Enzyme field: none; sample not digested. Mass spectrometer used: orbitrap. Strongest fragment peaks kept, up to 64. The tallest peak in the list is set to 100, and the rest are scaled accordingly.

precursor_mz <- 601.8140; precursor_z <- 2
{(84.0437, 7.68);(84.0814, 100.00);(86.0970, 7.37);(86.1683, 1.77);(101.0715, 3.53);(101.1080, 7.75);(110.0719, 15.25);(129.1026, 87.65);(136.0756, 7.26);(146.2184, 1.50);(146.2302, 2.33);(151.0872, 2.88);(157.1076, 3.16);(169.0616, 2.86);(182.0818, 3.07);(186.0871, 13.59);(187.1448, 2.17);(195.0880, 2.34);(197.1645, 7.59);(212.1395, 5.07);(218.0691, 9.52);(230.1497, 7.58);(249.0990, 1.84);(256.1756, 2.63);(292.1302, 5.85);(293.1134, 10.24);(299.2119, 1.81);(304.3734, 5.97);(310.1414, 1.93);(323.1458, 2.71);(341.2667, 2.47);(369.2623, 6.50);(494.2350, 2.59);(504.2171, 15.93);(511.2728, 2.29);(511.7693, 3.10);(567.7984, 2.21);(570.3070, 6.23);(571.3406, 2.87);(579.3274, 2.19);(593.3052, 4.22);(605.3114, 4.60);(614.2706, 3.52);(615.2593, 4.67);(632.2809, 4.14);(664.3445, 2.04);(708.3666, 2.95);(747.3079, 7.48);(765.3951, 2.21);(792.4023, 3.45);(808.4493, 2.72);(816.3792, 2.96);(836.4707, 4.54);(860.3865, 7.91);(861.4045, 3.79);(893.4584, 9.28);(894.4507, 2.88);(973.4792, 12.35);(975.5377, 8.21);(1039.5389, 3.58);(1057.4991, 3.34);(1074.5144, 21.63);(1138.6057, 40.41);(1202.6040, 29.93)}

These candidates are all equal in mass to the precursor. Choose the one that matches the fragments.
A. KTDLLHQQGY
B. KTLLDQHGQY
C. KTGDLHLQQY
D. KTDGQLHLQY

Answer: B
Ion types: b and y; matched: 8 for A, 12 for B, 6 for C and 6 for D.

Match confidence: 99%
Fragment ions: 182.0818: y1+ +Y, 310.1414: y2+ +Q, 504.2171: y4+ +HG, 632.2809: y5+ +Q, 747.3079: y6+ +D, 860.3865: y7+ +L, 973.4792: y8+ +L, 1074.5144: y9+ +T, 230.1497: b2+ +KT, 571.3406: b5+ +LLD, 836.4707: b7+ +QH, 511.2728: b9++ +GQ, 292.1302: y2-H2O+, 293.1134: y2-NH3+, 615.2593: y5-NH3+, 1057.4991: y9-NH3+, 212.1395: b2-H2O+, 101.1080: a1+, 593.3052: prec-NH3++, 323.1458: internal QHG, 494.2350: internal LDQH, 84.0437: imm. Q-NH3, 84.0814: imm. K-NH3, 86.0970: imm. L/I, 101.0715: imm. Q, 110.0719: imm. H, 136.0756: imm. Y